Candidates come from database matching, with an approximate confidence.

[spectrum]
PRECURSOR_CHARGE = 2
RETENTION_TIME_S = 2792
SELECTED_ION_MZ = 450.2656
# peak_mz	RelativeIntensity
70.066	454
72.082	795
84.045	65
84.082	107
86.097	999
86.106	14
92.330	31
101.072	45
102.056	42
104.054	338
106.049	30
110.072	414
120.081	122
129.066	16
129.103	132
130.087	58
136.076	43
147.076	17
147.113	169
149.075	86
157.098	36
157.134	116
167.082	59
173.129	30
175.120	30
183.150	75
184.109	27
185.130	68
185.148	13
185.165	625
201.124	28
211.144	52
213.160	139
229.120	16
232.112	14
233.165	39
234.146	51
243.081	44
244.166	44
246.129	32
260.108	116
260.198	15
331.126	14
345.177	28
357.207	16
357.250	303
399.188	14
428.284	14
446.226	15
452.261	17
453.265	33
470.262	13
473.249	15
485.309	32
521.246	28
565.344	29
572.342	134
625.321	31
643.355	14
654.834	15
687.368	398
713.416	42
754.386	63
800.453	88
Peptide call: VLDSGAPIK
Chance of being right: 99%
Monoisotopic mass: 898.5124 Da
Error: +4.7 ppm
Share of listed intensity explained: 67%
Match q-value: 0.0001
Protein's organism: Mus musculus
Precursor neutral mass: 898.517 Da
Order not fixed by the main ion series: none
Peak assignments: 70.066 = imm(P), 72.082 = imm(V), 84.082 = imm(K-NH3), 86.097 = imm(L/I), 101.072 = internal GA-CO, 129.066 = internal GA, 129.103 = y1-H2O, 130.087 = y1-NH3, 147.113 = y1, 183.150 = internal PI-CO, 185.165 = a2, 201.124 = internal LD-CO, 211.144 = internal PI, 213.160 = b2, 229.120 = internal LD, 260.198 = y2, 331.126 = internal DSGA, 357.250 = y3, 428.284 = y4, 485.309 = y5, 572.342 = y6, 687.368 = y7, 800.453 = y8

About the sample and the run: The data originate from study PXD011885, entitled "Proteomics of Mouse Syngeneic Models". In terms of species, the sample is from Mus musculus. Experimental condition: strain: F9; tumor type: teratocarcinoma; extract: membrane-enriched fraction. The digest was prepared with trypsin. The instrument in this experiment was Q Exactive; ions were fragmented by HCD.